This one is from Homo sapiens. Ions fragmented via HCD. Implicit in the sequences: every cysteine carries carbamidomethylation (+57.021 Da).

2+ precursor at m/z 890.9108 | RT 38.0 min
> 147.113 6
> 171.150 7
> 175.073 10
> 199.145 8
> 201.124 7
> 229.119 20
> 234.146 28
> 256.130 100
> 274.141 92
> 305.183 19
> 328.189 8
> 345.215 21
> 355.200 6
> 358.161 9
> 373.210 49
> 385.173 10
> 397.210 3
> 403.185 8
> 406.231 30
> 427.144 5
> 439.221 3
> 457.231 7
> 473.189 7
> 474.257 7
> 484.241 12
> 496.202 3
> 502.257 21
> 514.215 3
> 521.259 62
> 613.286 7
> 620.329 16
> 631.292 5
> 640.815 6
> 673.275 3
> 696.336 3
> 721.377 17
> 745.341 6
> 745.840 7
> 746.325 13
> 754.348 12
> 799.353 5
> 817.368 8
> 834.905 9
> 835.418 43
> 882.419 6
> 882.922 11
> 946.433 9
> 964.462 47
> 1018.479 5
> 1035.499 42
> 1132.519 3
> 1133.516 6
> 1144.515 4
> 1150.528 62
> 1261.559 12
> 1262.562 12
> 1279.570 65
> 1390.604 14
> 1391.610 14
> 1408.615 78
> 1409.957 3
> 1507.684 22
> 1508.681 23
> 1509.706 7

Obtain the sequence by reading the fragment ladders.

The 2+ precursor at m/z 890.9108 corresponds to a neutral mass of 1779.807 Da.

y-ion ladder, read starting at the C-terminus, from H2O plus a proton (19.018):
y1 147.113: +128.095 = K
y2 234.146: +87.033 = S
y3 305.183: +71.037 = A
y4 406.231: +101.048 = T
y5 521.259: +115.028 = D
y6 620.329: +99.070 = V
y7 721.377: +101.048 = T
y8 835.418: +114.041 = N
y9 964.462: +129.044 = E
y10 1035.499: +71.037 = A
y11 1150.528: +115.029 = D
y12 1279.570: +129.042 = E
y13 1408.615: +129.045 = E
y14 1507.684: +99.069 = V
How far from the last y ion to MH+? 273.13 = a gap, perhaps C(+57.02) + L/I, or S + W

The b series goes from the N-terminus, and its starting value is a proton (1.007):
b2 175.073: +174.066 = a gap consistent with S + S
b3 274.141: +99.068 = V
b4 373.210: +99.069 = V
b5 502.257: +129.047 = E
b6 631.292: +129.035 = E
b7 746.325: +115.033 = D
b8 817.368: +71.043 = A

Partial sequence: [174.066]VVEEDAENTVDTASK.

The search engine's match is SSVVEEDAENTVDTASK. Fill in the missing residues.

SS weighs 174.064, for the gap of 174.066.
Calculated mass 1779.801 Da; observed 1779.807 Da.

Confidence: 0.99
Assigned peaks:
y1	147.113
y2	234.146
y3	305.183
y4	406.231
y5	521.259
y6	620.329
y7	721.377
y8	835.418
y9	964.462
y10	1035.499
y11	1150.528
y12	1279.570
y13	1408.615
y14	1507.684
y14²⁺	754.348
b2	175.073
b3	274.141
b4	373.210
b5	502.257
b6	631.292
b7	746.325
b8	817.368
y10-NH3	1018.479
y11-H2O	1132.519
y12-H2O	1261.559
y13-H2O	1390.604
y14-H2O²⁺	745.341
b3-H2O	256.130
b4-H2O	355.200
b5-H2O	484.241
b6-H2O	613.286
b8-H2O	799.353
a4	345.215
a5	474.257
int VV-CO	171.150
int VV	199.145
int TV	201.124
int VE	229.119
int VVE	328.189
int VEE	358.161
int VVEE	457.231
int VEED	473.189
y14-H2O²⁺ 13C	745.840
y12-H2O 13C	1262.562
y13-H2O 13C	1391.610
y14 13C	1508.681